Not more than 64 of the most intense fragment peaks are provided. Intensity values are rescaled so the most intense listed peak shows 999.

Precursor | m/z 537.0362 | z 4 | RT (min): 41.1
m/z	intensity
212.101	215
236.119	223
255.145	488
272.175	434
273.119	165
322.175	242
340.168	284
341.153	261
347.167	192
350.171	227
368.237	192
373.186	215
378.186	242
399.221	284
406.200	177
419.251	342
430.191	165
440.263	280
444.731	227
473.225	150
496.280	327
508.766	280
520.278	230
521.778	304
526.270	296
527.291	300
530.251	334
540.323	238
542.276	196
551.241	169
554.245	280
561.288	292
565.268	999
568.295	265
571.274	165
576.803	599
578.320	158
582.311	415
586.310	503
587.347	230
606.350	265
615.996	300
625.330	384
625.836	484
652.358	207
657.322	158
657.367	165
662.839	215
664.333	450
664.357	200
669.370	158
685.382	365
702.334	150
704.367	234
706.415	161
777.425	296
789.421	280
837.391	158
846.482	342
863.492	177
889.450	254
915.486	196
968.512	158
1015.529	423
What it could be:
1) WITPGLIDPHTHLVFAGDR (almost certain, 99%)
Formula: C100H149N27O26
Precursor mass error: -0.5 ppm
Explained intensity: 40%
Cleavages seen: 9 of 18
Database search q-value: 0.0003
Organism: Caulobacter vibrioides
Neutral mass: 2144.116 Da
Stretches of unproven order: W1-I2, P4-D8, T11-H12, F15-A16, G17-R19
Explained peaks:
212.101	215	none
236.119	223	none
255.145	488	none
272.175	434	a2
273.119	165	y2-NH3
322.175	242	none
340.168	284	none
341.153	261	none
347.167	192	y3
350.171	227	none
368.237	192	none
373.186	215	none
378.186	242	none
399.221	284	internal GLID
406.200	177	none
419.251	342	none
430.191	165	none
440.263	280	none
444.731	227	none
473.225	150	internal PHTH
496.280	327	internal PGLID
508.766	280	none
520.278	230	none
521.778	304	none
526.270	296	none
527.291	300	none
530.251	334	none
540.323	238	none
542.276	196	none
551.241	169	none
554.245	280	none
561.288	292	none
565.268	999	y5
568.295	265	y10-NH3++
571.274	165	none
576.803	599	y10++
578.320	158	none
582.311	415	y16+++
586.310	503	internal PHTHL
587.347	230	none
606.350	265	none
615.996	300	y17+++
625.330	384	y11++
625.836	484	y11++ isotope
652.358	207	none
657.322	158	none
657.367	165	none
662.839	215	none
664.333	450	y6
664.357	200	none
669.370	158	none
685.382	365	internal PHTHLV
702.334	150	none
704.367	234	none
706.415	161	none
777.425	296	y7
789.421	280	none
837.391	158	none
846.482	342	none
863.492	177	none
889.450	254	none
915.486	196	none
968.512	158	none
1015.529	423	y9

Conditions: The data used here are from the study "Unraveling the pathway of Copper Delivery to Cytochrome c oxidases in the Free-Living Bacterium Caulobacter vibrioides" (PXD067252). Source species: Caulobacter vibrioides NA1000. Experimental condition: strain: NA1000; material: whole cells. Digestion protease: trypsin. Instrument used: timsTOF Pro.